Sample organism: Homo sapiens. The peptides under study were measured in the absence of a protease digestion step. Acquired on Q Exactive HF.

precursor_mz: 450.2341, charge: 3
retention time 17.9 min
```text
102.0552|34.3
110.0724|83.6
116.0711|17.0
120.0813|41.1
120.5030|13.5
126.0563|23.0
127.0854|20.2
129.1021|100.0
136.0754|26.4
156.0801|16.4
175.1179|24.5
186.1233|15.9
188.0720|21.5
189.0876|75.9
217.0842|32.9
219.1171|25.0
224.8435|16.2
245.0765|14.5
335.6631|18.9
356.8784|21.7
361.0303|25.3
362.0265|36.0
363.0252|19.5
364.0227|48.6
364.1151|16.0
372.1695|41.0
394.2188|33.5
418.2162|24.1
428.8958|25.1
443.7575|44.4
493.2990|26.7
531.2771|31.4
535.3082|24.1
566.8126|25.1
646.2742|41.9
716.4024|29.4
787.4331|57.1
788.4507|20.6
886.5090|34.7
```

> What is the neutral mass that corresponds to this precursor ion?
Neutral mass: 1347.680 Da; formula: (m/z − 1.00728) × 3.

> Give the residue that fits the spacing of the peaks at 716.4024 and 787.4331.
The gap equals 71.0307 and corresponds to alanine (A), which has a residue mass of 71.0371.

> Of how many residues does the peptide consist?
Length: 12 residues.

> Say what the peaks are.
102.0552 (imm E) | 175.1179 (y(1)) | 189.0876 (a(2)) | 217.0842 (b(2)) | 364.1151 (b(3)) | 394.2188 (y(7)²⁺) | 443.7575 (y(8)²⁺) | 493.2990 (y(9)²⁺) | 566.8126 (y(10)²⁺) | 716.4024 (y(6)) | 787.4331 (y(7)) | 886.5090 (y(8))

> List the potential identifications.
SEM(+15.99)VVAGKLQDR (prob. 99%)